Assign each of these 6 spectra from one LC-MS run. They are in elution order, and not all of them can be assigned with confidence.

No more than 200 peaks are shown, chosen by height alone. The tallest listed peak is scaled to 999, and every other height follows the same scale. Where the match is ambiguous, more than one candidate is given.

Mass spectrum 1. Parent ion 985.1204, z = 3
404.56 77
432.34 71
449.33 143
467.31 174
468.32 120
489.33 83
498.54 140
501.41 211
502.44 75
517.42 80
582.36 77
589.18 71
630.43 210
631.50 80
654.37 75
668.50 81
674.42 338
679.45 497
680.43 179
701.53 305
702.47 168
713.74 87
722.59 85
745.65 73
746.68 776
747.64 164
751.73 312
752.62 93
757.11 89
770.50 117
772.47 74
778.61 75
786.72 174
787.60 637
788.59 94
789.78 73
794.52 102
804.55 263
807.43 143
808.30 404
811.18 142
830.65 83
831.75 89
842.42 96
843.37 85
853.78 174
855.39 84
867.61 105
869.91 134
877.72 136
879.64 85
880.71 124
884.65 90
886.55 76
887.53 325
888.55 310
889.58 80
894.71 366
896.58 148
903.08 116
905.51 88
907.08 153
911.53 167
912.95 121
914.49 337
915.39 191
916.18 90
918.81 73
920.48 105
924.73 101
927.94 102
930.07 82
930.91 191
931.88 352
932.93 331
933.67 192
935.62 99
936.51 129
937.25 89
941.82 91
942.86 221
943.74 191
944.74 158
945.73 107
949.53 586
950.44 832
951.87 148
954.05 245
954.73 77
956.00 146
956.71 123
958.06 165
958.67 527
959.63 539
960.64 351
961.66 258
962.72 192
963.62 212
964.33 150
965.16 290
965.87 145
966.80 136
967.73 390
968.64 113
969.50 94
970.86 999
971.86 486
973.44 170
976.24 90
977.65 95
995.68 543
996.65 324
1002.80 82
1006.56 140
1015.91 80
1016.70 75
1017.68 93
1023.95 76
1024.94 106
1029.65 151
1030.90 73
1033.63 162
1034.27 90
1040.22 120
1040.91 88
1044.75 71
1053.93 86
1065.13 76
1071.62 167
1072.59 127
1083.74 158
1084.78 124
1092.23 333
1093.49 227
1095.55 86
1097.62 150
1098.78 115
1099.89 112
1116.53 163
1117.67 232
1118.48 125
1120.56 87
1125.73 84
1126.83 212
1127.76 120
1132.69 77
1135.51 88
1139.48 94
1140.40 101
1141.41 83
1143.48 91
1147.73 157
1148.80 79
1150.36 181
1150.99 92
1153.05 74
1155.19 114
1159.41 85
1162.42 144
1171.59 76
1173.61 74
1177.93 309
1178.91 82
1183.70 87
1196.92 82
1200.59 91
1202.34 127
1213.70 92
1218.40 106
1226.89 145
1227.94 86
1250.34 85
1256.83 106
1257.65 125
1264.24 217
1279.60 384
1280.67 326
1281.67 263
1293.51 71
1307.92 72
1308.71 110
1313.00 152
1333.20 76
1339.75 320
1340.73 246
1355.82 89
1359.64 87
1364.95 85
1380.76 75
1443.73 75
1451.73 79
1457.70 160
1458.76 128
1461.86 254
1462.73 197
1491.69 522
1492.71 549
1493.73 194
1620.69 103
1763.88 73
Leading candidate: Q(+0.98)AQVATGGGPGAPPGSQPDYSAAWAEYYR (30%) / QAQVATGGGPGAPPGSQPDYSAAWAEYYR isolated at M+1 (30%) / QAQ(+0.98)VATGGGPGAPPGSQPDYSAAWAEYYR (20%) / QAQVATGGGPGAPPGSQ(+0.98)PDYSAAWAEYYR (5%)
What each peak is (first sequence):
y3: 501.41
y4: 630.43
y5: 701.53
y6: 887.53
y7: 958.67
y8: 1029.65
y9: 1116.53
y10: 1279.60
y12: 1491.69
y12^2+: 746.68
y15: 1763.88
y20^2+: 1092.23
y21^2+: 1120.56
y23^2+: 1177.93
b13: 1093.49
b23^2+: 1034.27
b27^2+: 1308.71
b6-H2O: 582.36
b14-NH3: 1173.61
y3 iso1: 502.44
y4 iso1: 631.50
y5 iso1: 702.47
y10 iso1: 1280.67
y12 iso1: 1492.71

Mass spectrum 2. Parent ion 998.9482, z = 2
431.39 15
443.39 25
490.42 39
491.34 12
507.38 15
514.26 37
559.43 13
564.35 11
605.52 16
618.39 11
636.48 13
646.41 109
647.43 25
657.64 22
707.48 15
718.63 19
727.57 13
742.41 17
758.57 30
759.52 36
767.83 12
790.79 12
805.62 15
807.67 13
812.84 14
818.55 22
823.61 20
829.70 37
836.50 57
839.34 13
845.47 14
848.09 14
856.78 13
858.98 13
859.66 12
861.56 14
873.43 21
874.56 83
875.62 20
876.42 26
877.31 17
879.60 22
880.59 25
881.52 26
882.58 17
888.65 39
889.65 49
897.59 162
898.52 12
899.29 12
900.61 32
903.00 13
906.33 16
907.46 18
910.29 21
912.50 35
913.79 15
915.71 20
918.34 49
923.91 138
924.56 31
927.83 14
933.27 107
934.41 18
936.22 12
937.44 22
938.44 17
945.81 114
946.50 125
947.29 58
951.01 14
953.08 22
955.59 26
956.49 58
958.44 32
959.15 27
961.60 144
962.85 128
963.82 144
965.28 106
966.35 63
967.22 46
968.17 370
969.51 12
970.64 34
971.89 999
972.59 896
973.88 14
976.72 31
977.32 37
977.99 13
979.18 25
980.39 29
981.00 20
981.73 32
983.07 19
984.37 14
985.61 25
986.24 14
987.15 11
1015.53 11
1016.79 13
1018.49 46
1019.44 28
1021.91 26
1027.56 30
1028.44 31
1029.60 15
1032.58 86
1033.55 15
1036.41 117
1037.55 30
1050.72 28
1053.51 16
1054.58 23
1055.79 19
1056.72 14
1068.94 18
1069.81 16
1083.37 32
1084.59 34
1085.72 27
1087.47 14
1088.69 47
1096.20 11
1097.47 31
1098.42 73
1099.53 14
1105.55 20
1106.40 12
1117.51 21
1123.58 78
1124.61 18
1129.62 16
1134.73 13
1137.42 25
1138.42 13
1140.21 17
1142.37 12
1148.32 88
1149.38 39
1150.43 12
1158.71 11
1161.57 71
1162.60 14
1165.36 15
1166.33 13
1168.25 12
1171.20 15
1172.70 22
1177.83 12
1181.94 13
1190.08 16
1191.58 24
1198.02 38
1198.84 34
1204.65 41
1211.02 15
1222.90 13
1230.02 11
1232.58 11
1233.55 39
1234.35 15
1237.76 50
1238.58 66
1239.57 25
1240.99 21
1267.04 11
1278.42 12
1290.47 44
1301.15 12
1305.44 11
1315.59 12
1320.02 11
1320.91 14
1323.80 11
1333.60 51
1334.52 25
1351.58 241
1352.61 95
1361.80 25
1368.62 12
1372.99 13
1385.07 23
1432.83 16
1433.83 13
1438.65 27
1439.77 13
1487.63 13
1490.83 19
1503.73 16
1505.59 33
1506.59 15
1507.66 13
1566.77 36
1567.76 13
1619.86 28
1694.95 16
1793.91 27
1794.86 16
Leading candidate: TLYEEAEEASDISQQVAN (99%)
What each peak is:
y6: 646.41
y7: 759.52
y8: 874.56
y9: 961.60
y10: 1032.58
y11: 1161.57
y15: 1619.86
b7: 836.50
b9: 1036.41
b10: 1123.58
b11: 1238.58
b12: 1351.58
b13: 1438.65
b14: 1566.77
b16: 1793.91
b9-H2O: 1018.49
b10-H2O: 1105.55
b12-H2O: 1333.60
a8: 937.44
y6 iso1: 647.43
y8 iso1: 875.62
b9-H2O iso1: 1019.44
y10 iso1: 1033.55
b9 iso1: 1037.55
b10-H2O iso1: 1106.40
b10 iso1: 1124.61
y11 iso1: 1162.60
b11 iso1: 1239.57
b12-H2O iso1: 1334.52
b12 iso1: 1352.61
b13 iso1: 1439.77
b14 iso1: 1567.76
b16 iso1: 1794.86

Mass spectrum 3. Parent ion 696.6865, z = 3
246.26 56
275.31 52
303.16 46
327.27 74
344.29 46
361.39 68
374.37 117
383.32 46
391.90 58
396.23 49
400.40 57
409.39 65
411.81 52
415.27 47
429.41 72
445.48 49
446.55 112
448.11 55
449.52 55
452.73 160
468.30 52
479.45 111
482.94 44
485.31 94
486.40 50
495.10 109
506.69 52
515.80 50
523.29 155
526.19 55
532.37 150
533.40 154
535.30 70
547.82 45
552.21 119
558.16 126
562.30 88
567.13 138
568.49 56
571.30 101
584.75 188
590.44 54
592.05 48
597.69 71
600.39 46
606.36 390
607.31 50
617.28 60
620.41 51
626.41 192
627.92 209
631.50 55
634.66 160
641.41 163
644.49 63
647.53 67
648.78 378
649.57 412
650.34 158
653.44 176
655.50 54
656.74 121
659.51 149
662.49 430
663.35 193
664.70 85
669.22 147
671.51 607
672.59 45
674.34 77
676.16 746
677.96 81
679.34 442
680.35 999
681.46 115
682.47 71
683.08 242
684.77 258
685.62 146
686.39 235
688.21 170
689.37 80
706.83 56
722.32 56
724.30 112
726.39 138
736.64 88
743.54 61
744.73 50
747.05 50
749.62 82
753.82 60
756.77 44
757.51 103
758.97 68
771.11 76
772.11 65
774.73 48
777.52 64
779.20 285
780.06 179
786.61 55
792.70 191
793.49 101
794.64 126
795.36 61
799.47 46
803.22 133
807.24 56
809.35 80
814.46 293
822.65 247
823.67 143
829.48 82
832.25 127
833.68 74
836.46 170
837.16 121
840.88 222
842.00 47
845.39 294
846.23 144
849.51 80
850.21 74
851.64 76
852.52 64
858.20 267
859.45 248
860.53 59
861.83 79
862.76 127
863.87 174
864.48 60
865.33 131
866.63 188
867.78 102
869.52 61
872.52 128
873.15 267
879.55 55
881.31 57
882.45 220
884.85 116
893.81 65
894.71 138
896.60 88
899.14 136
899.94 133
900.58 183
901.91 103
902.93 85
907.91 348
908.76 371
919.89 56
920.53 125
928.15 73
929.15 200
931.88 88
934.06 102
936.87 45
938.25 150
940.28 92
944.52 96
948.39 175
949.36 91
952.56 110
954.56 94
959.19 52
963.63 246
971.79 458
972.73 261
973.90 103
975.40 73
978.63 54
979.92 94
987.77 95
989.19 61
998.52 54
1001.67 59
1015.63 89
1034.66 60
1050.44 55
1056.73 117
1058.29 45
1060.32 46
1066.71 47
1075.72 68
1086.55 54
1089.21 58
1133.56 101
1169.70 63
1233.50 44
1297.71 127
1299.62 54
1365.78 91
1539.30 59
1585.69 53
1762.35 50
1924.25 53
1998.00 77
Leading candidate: N(+0.98)GQVELHEFLQLM(+15.99)SAVQK (55%)
What each peak is:
y2: 275.31
y3: 374.37
y5: 532.37
y6: 679.34
y8: 920.53
y11^2+: 655.50
y12^2+: 724.30
y14^2+: 845.39
y15^2+: 894.71
b10^2+: 584.75
b11^2+: 648.78
b14^2+: 822.65
b15^2+: 858.20
b16^2+: 907.91
b17^2+: 971.79
b13^2+ or b7: 779.20

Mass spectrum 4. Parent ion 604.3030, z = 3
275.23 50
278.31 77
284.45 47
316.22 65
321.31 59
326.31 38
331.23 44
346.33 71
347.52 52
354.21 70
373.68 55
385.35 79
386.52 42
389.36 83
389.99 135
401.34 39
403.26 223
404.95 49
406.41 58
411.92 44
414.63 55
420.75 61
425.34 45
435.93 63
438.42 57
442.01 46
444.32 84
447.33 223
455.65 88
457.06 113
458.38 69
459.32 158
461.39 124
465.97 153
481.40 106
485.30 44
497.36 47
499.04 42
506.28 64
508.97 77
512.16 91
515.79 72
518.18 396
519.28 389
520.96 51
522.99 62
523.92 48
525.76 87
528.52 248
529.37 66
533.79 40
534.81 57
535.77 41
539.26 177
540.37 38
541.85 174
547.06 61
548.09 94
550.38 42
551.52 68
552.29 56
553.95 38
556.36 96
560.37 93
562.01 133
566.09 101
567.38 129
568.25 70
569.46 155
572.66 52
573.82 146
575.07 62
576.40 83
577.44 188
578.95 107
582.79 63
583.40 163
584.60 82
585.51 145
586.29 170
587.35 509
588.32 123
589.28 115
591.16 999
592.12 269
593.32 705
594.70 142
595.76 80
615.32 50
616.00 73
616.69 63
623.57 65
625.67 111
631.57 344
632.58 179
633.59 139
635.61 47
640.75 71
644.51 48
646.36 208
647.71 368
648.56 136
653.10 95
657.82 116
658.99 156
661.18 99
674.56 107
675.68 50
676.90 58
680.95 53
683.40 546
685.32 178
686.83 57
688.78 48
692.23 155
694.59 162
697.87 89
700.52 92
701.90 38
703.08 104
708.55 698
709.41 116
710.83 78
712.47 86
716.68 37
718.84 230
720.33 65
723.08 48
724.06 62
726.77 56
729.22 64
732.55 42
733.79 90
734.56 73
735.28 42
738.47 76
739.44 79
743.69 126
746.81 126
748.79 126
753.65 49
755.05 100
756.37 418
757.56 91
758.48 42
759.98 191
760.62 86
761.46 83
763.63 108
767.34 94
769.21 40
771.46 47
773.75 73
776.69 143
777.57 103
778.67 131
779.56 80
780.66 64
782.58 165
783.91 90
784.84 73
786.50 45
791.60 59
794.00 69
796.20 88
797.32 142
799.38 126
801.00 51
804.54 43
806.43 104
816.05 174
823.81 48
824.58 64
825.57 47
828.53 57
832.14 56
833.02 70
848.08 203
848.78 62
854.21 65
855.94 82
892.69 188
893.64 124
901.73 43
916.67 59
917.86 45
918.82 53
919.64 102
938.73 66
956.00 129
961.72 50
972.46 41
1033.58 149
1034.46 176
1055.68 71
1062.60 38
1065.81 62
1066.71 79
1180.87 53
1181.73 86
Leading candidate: D(+57.02)INQEVYNFLATAGAK (40%) / DINQE(+57.02)VYNFLATAGAK (30%)
What each peak is (first sequence):
y3: 275.23
y4: 346.33
y5: 447.33
y6: 518.18
y7: 631.57
y8: 778.67
y8^2+: 389.99
y9: 892.69
y10: 1055.68
y14^2+: 763.63
b6: 756.37
b7: 919.64
b8: 1033.58
b9^2+: 591.16
b10^2+: 647.71
y10^2+ or b4: 528.52
y7 iso1: 632.58
b6 iso1: 757.56
y8 iso1: 779.56
y9 iso1: 893.64

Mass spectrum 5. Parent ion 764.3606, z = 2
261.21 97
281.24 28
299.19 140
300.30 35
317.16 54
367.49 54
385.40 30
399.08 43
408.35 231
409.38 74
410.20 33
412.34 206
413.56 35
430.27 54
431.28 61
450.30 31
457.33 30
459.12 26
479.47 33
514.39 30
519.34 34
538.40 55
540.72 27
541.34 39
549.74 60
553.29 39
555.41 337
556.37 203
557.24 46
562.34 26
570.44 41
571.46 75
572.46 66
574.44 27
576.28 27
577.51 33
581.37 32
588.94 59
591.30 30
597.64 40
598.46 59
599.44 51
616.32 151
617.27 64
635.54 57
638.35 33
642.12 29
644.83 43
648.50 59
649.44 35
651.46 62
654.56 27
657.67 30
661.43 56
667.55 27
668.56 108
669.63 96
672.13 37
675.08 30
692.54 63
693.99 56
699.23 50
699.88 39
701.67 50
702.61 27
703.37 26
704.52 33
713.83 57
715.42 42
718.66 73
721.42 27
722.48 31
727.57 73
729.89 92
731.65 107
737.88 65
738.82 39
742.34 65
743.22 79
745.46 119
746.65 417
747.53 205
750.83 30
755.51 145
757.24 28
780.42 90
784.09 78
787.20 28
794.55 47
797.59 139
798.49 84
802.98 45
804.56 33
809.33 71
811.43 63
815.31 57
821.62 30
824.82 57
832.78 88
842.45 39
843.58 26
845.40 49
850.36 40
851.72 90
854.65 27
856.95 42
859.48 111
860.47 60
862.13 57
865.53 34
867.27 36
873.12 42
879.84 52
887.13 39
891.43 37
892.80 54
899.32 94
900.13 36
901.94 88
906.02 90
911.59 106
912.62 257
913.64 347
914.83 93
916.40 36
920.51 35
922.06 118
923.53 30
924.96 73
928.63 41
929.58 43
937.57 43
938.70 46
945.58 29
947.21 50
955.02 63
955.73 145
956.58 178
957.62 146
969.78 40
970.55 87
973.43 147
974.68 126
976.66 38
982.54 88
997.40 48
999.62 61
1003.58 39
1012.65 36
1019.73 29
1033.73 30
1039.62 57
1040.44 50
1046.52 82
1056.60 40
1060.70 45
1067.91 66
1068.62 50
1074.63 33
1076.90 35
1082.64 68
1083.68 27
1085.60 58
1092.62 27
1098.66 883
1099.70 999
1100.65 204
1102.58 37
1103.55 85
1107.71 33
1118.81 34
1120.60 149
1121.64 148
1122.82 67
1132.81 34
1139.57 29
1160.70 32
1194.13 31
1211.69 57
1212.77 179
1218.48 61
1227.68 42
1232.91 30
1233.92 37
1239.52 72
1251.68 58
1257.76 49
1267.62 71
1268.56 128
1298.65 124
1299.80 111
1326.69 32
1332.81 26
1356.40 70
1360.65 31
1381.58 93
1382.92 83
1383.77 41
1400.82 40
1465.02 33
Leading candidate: N(+0.98)NSIWDELFFNK (55%) / NN(+0.98)SIWDELFFNK (45%)
What each peak is (first sequence):
y2: 261.21
y3: 408.35
y4: 555.41
y5: 668.56
y6: 797.59
y7: 912.62
y8: 1098.66
y9: 1211.69
y10: 1298.65
b3: 317.16
b4: 430.27
b5: 616.32
b8: 973.43
b9: 1120.60
b10: 1267.62
b11: 1381.58
y6-NH3: 780.42
b3-H2O: 299.19
b4-H2O: 412.34
b5-H2O: 598.46
b7-H2O: 842.45
b8-NH3: 956.58
b9-H2O: 1102.58
b9-NH3: 1103.55
precursor-H2O^2+: 755.51
y3 iso1: 409.38
b5 iso1: 617.27
y6 iso1: 798.49
b7-H2O iso1: 843.58
y10 iso1: 1299.80

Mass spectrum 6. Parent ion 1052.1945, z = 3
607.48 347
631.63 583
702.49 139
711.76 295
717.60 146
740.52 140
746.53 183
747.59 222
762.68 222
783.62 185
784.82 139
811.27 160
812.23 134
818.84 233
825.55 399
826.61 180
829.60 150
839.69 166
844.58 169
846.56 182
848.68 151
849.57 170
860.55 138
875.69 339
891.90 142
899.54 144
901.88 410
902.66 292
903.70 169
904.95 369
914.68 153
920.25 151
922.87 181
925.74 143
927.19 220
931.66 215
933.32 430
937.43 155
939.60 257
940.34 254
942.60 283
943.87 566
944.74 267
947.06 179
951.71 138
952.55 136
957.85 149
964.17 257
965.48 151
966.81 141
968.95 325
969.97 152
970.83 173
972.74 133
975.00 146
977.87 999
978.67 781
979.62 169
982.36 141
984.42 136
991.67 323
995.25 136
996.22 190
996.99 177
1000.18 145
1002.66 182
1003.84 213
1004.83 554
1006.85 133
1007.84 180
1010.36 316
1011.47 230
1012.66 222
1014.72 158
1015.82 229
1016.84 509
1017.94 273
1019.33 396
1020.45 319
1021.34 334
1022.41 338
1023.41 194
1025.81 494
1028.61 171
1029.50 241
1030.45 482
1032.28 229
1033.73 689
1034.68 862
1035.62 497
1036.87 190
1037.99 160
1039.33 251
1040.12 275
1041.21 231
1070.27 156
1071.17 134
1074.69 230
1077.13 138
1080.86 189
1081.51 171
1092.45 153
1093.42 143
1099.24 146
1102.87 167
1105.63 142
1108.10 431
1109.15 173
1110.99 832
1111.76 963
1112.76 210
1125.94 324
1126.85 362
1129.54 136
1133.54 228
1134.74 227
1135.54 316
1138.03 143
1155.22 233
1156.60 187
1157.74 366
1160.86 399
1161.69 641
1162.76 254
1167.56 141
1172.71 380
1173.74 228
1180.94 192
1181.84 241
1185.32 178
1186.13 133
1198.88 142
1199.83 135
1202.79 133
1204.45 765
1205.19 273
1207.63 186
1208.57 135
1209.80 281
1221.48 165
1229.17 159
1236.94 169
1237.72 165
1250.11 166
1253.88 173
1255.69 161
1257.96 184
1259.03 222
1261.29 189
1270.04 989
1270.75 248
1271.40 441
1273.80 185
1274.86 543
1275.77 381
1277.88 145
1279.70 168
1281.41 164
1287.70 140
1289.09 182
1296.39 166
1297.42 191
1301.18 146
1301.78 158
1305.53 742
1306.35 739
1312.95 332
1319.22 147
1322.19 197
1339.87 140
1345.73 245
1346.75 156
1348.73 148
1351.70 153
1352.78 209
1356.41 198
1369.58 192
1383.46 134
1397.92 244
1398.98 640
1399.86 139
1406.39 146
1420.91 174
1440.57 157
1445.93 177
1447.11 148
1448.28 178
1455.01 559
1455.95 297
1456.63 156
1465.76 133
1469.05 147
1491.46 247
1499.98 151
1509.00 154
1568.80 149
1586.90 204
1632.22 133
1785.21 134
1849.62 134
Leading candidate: MLLWAMSVTLEQNLTC(+57.02)PSN(+0.98)DLKPFTSR isolated at M+1 (65%) / MLLWAMSVTLEQNLTC(+57.02)PSNDLKPFTSR isolated at M+2 (20%) / MLLWAMSVTLEQN(+0.98)LTC(+57.02)PSNDLKPFTSR isolated at M+1 (5%)
What each peak is (first sequence):
y5: 607.48
y17^2+: 1004.83
y19^2+: 1111.76
y21^2+: 1204.45
y22^2+: 1270.04
y23^2+: 1305.53
y24^2+: 1398.98

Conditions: Origin (species): Mus musculus. Digestion: trypsin. Acquisition: CID on LTQ Orbitrap. Fragment m/z values are accurate only to about 0.5.